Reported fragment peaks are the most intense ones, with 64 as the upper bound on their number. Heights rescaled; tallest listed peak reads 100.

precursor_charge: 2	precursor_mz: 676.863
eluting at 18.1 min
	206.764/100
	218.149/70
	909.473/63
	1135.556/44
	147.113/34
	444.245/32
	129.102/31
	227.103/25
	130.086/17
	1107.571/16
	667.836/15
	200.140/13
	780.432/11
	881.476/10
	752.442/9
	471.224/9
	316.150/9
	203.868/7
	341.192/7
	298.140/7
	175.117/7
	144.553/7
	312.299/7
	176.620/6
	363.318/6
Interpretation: AENRPLVEPEAK (prob. 99%)
Molecular formula: C58H97N17O20
Monoisotopic mass: 1351.7096 Da
Intensity explained: 71%
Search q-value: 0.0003
Protein match: Acetate--CoA ligase [ADP-forming] I subunit beta (acdBI, E7FHP1)
Protein positions: 16-27
Protein's organism: Pyrococcus furiosus
Measured neutral mass: 1351.711 Da
Peak assignments: y2 at 218.149, b8 at 909.473, b10 at 1135.556, y1 at 147.113, y4 at 444.245, y1-H2O at 129.102, EP internal at 227.103, y1-NH3 at 130.086, a10 at 1107.571, y2-H2O at 200.140, b7 at 780.432, a8 at 881.476, a7 at 752.442, b4 at 471.224, b6^2 at 341.192, PEA internal at 298.140

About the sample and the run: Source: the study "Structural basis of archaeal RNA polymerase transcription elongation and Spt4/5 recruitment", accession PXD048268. This sample is of Pyrococcus furiosus origin. Recorded for this sample: strain: HisOnly; material: His-tag affinity eluate from cell lysate; genotype: plasmid expressing 6xHis-tag only; treatment: pulldown bait: His-tag only (control); time: 12 hours growth; medium: half-strength SME with yeast extract, peptone, pyruvate; setting: 95 °C, anaerobic. Enzyme: trypsin. Instrument used: Q Exactive HF.